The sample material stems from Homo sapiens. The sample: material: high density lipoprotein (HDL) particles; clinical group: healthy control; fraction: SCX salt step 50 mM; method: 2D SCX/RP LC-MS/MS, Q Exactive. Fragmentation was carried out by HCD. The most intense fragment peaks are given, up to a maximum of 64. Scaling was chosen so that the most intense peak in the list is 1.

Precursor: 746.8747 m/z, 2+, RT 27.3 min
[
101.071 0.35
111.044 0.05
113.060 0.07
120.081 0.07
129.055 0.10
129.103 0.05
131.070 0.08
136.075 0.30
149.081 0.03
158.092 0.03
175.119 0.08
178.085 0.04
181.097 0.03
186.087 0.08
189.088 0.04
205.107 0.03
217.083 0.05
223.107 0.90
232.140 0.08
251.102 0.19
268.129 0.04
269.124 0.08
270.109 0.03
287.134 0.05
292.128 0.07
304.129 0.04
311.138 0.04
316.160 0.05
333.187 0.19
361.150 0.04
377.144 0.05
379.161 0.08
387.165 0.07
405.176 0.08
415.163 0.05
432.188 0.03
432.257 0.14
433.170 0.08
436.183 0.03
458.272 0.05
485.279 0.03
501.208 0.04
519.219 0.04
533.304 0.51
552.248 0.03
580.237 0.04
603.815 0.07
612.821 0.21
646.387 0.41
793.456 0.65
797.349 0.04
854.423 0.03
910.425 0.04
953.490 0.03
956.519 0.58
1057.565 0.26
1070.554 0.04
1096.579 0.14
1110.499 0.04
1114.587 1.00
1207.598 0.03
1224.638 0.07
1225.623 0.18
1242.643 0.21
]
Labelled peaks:
| m/z | ion |
|---|---|
| 175.119 | y1 +R |
| 232.140 | y2 +G |
| 333.187 | y3 +T |
| 432.257 | y4 +V |
| 533.304 | y5 +T |
| 646.387 | y6 +I |
| 793.456 | y7 +F |
| 956.519 | y8 +Y |
| 1057.565 | y9 +T |
| 1114.587 | y10 +G |
| 1242.643 | y11 +Q |
| 251.102 | b2 +SY |
| 379.161 | b3 +Q |
| 436.183 | b4 +G |
| 158.092 | y1-17 |
| 316.160 | y3-17 |
| 1096.579 | y10-18 |
| 1224.638 | y11-18 |
| 1225.623 | y11-17 |
| 612.821 | y11-18(2+) |
| 361.150 | b3-18 |
| 519.219 | b5-18 |
| 223.107 | a2 |
| 186.087 | QG internal |
| 269.124 | QGT-18 internal |
| 287.134 | QGT internal |
| 292.128 | YQ internal |
| 311.138 | YF internal |
| 101.071 | Q immonium |
| 120.081 | F immonium |
| 136.075 | Y immonium |
Likeliest peptide: SYQGTYFITVTGR
Certainty: near certain
Modified residues: none; Elemental formula: C68H101N17O21; Error: -0.6 ppm; Backbone bonds with an ion: 11 of 12; From protein: Apolipoprotein(a) (LPA, P08519); Neutral mass: 1491.735 Da; Stretches of unproven order: S1-Y2